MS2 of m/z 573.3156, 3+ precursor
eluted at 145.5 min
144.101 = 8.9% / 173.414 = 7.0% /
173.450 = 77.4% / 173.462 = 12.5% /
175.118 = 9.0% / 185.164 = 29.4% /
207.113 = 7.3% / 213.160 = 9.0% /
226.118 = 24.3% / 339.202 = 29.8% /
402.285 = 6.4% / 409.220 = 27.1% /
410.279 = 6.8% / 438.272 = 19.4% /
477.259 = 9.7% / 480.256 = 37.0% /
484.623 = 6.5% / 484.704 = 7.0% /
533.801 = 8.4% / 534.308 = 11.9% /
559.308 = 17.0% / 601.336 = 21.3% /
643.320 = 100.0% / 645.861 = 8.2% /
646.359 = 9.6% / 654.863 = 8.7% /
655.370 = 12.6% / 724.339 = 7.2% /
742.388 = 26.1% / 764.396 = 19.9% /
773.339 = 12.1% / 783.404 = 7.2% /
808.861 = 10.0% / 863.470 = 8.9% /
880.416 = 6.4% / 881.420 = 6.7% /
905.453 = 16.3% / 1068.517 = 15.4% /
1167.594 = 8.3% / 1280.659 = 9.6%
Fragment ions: y(1)+ at 175.118 | y(3)+ at 409.220 | y(4)+ at 480.256 | y(5)+ at 643.320 | y(6)+ at 742.388 | y(7)+ at 905.453 | y(8)+ at 1068.517 | y(9)+ at 1167.594 | y(10)+ at 1280.659 | b(2)+ at 213.160 | b(4)+ at 438.272 | a(2)+ at 185.164 | a(4)+ at 410.279 | internal PQ at 226.118 | internal PQI at 339.202 | internal PQIVY at 601.336 | internal PQIVYY at 764.396
Proposed peptides:
#1 LVPQIVYYVYAYAR (0.99)
PTMs: none
Chemical formula: C85H124N18O20
Calculated mass: 1716.9239 Da
Explained intensity: 60%
Backbone bonds with an ion: 10 of 13
Protein: Threonine synthase (thrC, A0ABV1D4H1)
Residues: 234-247
Precursor neutral mass: 1716.925 Da
Residues whose order the peaks leave open: L1-V2, P3-Q4, Y12-A13

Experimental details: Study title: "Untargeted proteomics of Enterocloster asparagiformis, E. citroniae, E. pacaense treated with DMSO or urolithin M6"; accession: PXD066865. The sample: material: cell lysate; treatment: vehicle (DMSO); time: 4 h. The protease used was trypsin. The instrument used was Orbitrap Fusion.